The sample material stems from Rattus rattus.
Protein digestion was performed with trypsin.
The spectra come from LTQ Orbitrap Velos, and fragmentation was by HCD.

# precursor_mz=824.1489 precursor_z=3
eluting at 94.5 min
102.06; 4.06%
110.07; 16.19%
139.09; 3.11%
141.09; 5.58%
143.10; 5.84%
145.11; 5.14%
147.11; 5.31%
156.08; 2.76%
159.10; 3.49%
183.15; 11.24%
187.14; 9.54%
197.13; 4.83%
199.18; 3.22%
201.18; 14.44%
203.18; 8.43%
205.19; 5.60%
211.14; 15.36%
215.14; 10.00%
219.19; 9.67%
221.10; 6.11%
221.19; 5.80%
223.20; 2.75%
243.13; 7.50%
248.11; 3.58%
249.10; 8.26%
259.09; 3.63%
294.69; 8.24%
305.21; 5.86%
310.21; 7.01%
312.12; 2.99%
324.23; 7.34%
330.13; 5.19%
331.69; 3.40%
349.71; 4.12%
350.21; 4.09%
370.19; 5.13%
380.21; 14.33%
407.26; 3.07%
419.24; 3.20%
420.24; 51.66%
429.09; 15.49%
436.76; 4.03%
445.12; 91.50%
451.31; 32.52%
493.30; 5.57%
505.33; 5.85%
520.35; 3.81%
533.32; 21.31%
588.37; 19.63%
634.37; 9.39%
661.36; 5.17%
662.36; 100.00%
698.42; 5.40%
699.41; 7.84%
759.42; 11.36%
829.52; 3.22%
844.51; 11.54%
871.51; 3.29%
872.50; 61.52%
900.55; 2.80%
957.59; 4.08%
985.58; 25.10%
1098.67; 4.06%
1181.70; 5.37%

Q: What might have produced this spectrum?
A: [iTRAQ8plex]-DLEPLILTIEEAIQHK[iTRAQ8plex], 99%

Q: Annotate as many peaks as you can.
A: E immonium 102.06, H immonium 110.07, internal PL-28 183.15, internal LT-28 187.14, internal LT-18 197.13, internal PL 211.14, internal LT 215.14, internal LE 243.13, internal EE 259.09, y2^2 294.69, intact tag 305.21, internal EEA-18 312.12, internal PLI 324.23, internal EEA 330.13, y3-17^2 350.21, b1 420.24, y1 451.31, a2 505.33, b2 533.32, y2 588.37, a3 634.37, b3 662.36, y3-18 698.42, y3-17 699.41, b4 759.42, y4 829.52, a5 844.51, b5 872.50, y5 900.55, a6 957.59, b6 985.58, b7 1098.67, b8-18 1181.70

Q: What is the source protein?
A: Aldehyde oxidase 1 (Aox1, Q9Z0U5, Rattus norvegicus), residues 694 to 709.

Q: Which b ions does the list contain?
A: b1, b2, b3, b4, b5, b6 and b7.

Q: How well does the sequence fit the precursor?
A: The mass error is -2.2 ppm, as the calculated m/z is 824.1507.

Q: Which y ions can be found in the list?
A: y1, y2, y4 and y5.